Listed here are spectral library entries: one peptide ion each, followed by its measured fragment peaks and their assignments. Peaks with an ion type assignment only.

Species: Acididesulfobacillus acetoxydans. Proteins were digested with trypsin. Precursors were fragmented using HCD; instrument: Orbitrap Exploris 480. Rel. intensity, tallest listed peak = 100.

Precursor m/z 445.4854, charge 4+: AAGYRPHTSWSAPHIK
110.072 28 immonium H
115.087 100 a2
129.103 21 y1-H2O
143.082 44 b2
147.113 26 y1
159.092 30 immonium W
247.659 22 y4++
260.199 20 y2
377.195 23 b7++
397.258 19 y3
427.721 16 b8++
494.311 83 y4
546.286 27 y14+++
546.619 29 y14+++ 13C
598.783 36 b11-H2O++
607.792 16 b11++
652.383 47 y6
838.465 22 y7
925.492 17 y8
Reliability: 99%